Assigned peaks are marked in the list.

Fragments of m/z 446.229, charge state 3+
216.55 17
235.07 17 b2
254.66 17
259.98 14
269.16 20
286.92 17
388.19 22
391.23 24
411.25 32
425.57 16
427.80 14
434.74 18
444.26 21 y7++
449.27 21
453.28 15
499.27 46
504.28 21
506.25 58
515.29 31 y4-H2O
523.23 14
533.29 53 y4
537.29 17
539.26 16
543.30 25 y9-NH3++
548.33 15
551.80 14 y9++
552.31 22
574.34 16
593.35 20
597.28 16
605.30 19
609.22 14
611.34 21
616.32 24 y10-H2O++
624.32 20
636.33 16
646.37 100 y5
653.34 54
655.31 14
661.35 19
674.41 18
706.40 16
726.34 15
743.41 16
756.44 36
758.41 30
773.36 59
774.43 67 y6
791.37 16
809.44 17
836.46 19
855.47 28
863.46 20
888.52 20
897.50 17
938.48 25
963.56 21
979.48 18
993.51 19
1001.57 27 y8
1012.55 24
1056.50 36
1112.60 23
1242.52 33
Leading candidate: SM[+15.9949]TNLQIKEEK - 99%
Chemical formula: C55H97N15O21S
Theoretical neutral mass: 1335.6704 Da
Share of listed intensity explained: 24%
Backbone bonds with an ion: 6 of 10
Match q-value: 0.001
Protein match: ATP-dependent RNA helicase DDX19A (DDX19A, Q9NUU7)
Species: Homo sapiens
Measured neutral mass: 1335.665 Da
Residues the ladder does not order: S1-M2, K8-K11

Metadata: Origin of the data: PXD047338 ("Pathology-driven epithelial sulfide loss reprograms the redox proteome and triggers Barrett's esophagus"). Organism of origin: Homo sapiens. Sample conditions: material: esophageal biopsy. Enzyme used for proteolysis: trypsin. Spectra were acquired on timsTOF Pro 2.